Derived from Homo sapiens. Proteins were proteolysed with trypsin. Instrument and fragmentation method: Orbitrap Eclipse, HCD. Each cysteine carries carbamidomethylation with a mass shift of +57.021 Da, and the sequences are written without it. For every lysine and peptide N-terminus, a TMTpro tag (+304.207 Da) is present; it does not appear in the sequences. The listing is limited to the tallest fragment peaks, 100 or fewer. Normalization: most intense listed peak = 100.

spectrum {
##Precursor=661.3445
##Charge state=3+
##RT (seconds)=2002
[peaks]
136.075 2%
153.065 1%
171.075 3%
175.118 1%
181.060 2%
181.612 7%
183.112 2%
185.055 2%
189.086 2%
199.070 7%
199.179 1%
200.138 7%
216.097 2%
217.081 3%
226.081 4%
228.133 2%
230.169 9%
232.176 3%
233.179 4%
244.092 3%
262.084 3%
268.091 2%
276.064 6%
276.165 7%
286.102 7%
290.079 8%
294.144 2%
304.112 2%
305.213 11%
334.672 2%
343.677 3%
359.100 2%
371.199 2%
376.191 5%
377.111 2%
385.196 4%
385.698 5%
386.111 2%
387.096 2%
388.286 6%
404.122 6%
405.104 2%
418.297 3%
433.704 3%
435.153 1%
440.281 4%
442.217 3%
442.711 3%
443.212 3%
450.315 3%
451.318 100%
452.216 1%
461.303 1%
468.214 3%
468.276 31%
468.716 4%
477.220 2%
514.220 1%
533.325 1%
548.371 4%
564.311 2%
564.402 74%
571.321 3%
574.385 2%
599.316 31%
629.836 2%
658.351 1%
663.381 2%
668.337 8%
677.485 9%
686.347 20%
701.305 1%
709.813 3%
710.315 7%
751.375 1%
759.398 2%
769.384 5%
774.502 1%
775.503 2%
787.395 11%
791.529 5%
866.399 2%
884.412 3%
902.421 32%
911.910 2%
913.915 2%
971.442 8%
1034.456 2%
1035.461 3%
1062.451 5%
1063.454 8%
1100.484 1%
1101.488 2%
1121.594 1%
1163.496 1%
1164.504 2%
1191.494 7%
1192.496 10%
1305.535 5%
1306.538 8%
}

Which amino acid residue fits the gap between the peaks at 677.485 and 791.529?
Subtraction gives 114.044, which matches the residue mass of asparagine (N) (114.043).

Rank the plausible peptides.
YMSTDCENLLK (secure)

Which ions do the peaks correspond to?
451.32	y(1)
564.40	y(2)
677.49	y(3)
791.53	y(4)
468.28	b(1)
599.32	b(2)
686.35	b(3)
787.40	b(4)
902.42	b(5)
1062.45	b(6)
1191.49	b(7)
1305.54	b(8)
774.50	y(4)-NH3
668.34	b(3)-H2O
769.38	b(4)-H2O
884.41	b(5)-H2O
440.28	a(1)
571.32	a(2)
658.35	a(3)
759.40	a(4)
1034.46	a(6)
1163.50	a(7)
171.08	internal ST-H2O
189.09	internal ST
199.07	internal TD-H2O
200.14	internal NL-CO
216.10	internal EN-CO
217.08	internal TD
226.08	internal EN-H2O
228.13	internal NL
244.09	internal EN
262.08	internal CE-CO
276.06	internal DC
286.10	internal STD-H2O
290.08	internal CE
304.11	internal STD
359.10	internal TDC-H2O
377.11	internal TDC
386.11	internal CEN-H2O
387.10	internal DCE-H2O
404.12	internal CEN
405.10	internal DCE
435.15	internal MSTD
136.08	immonium Y
305.21	tag ion
1035.46	a(6) M+1
1164.50	a(7) M+1
1192.50	b(7) M+1

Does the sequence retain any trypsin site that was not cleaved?
It has none.